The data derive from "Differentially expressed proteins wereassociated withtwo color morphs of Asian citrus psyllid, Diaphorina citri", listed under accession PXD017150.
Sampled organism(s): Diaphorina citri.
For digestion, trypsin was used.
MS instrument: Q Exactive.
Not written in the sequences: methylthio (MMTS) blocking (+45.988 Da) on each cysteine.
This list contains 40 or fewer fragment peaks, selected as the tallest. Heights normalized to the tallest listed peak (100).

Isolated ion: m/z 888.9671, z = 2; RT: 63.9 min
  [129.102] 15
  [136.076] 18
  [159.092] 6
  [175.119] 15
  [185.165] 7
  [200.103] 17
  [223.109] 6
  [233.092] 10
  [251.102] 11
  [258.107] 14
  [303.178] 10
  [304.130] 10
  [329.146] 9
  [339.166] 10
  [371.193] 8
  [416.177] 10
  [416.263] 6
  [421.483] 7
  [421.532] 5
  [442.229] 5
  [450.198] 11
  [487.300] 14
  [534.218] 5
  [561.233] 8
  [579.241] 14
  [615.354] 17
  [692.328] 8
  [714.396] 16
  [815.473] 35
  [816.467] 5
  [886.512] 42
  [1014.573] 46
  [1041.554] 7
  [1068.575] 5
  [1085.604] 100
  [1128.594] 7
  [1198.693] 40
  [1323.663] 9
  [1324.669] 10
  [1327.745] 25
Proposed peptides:
#1 YSAQEIAQATVQALQR	almost certain
Mods: none | Calculated monoisotopic mass: 1775.9166 Da | Error: +1.7 ppm | Matched intensity: 82% | Cleavages seen: 12 of 15 | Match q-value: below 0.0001 | Protein: Fructose-bisphosphate aldolase (LOC103518844, A0A1S3DJC1) | Residues: 215-230 | Species: Diaphorina citri | Precursor neutral mass: 1775.920 Da | Residues whose order the peaks leave open: Y1-S2, A3-Q4, T10-V11
Assigned peaks:
  [129.102] 15 = ?
  [136.076] 18 = imm. Y
  [159.092] 6 = ?
  [175.119] 15 = y1
  [185.165] 7 = ?
  [200.103] 17 = int. AQ
  [223.109] 6 = a2
  [233.092] 10 = b2-H2O
  [251.102] 11 = b2
  [258.107] 14 = int. QE
  [303.178] 10 = y2
  [304.130] 10 = b3-H2O
  [329.146] 9 = int. AQE
  [339.166] 10 = ?
  [371.193] 8 = int. QEI
  [416.177] 10 = int. SAQE
  [416.263] 6 = y3
  [421.483] 7 = ?
  [421.532] 5 = ?
  [442.229] 5 = int. AQEI
  [450.198] 11 = b4
  [487.300] 14 = y4
  [534.218] 5 = ?
  [561.233] 8 = b5-H2O
  [579.241] 14 = b5
  [615.354] 17 = y5
  [692.328] 8 = b6
  [714.396] 16 = ?
  [815.473] 35 = y7
  [816.467] 5 = ?
  [886.512] 42 = y8
  [1014.573] 46 = y9
  [1041.554] 7 = ?
  [1068.575] 5 = y10-NH3
  [1085.604] 100 = y10
  [1128.594] 7 = ?
  [1198.693] 40 = y11
  [1323.663] 9 = ?
  [1324.669] 10 = ?
  [1327.745] 25 = y12